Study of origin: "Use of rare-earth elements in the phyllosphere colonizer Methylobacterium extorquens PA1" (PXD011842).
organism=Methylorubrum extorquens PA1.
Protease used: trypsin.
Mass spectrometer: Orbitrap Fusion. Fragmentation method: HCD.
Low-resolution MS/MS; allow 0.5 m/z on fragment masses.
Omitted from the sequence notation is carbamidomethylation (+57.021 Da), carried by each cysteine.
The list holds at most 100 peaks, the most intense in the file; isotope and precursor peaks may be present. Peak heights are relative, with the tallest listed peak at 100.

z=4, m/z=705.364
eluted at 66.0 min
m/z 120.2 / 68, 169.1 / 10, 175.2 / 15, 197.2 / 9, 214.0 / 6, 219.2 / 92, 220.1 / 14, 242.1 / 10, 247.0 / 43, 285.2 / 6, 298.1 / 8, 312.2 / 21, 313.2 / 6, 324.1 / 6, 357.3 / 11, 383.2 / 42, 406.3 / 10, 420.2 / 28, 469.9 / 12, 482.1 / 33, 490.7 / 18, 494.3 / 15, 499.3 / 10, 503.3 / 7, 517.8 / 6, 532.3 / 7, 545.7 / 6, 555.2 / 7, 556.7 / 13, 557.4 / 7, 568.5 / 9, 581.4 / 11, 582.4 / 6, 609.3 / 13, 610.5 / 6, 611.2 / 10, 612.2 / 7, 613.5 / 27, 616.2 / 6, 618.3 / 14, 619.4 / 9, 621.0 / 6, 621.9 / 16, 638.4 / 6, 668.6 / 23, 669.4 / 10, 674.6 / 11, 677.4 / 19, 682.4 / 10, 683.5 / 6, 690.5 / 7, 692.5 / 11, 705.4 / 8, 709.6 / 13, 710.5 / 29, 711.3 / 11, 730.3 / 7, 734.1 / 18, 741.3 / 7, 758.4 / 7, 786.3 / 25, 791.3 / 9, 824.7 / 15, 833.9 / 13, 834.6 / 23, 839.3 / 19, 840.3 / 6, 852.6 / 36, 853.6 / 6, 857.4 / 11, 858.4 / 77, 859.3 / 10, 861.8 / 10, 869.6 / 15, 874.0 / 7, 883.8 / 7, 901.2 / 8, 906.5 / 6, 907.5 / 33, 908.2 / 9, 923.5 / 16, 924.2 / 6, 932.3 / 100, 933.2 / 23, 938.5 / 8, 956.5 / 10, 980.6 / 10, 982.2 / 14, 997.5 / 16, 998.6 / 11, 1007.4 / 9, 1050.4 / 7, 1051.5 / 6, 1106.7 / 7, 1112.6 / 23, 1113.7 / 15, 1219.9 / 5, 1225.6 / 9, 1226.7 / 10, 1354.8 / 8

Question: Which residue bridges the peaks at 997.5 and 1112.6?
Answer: A difference of 115.1 is observed; it matches aspartate (D), residue mass 115.0.

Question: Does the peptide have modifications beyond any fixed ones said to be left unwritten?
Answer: No, none to report.

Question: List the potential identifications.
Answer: VFTDAGEHVPVTVLQIDQCQVVAHR 0.99

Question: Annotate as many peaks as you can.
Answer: 932.3 [y16++], 219.2 [a2+], 858.4 [y23+++], 120.2 [imm F], 247.0 [b2+], 383.2 [y3+], 907.5 [y24+++], 482.1 [y4+], 613.5 [y10++], 786.3 [y21+++], 1112.6 [y9+], 312.2 [y2+], 839.3 [b8-H2O+], 734.1 [y12++], 997.5 [y8+], 621.9 [y16+++], 175.2 [y1+], 1113.7 [y9+ isotope], 869.6 [y7+], 618.3 [b12-H2O++], 833.9 [y14++], 709.6 [y6+], 556.7 [y14+++ or y9++], 581.4 [y5+], 998.6 [y8+ isotope], 692.5 [y6-NH3+ or a7+], 857.4 [b8+], 499.3 [y8++], 980.6 [y8-NH3+], 956.5 [b9+], 1225.6 [y10+], 938.5 [b9-H2O+], 883.8 [y15++], 1050.4 [y18++], 840.3 [b8-H2O+ isotope], 582.4 [y5+ isotope]

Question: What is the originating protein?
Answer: Large ribosomal subunit protein uL3 (rplC, A9W4Q1), residues 15 to 39.

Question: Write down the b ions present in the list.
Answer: b2, b8 and b9.

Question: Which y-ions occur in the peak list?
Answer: y1, y2, y3, y4, y5, y6, y7, y8, y9, y10, y12, y14, y15, y16, y18, y21, y23 and y24.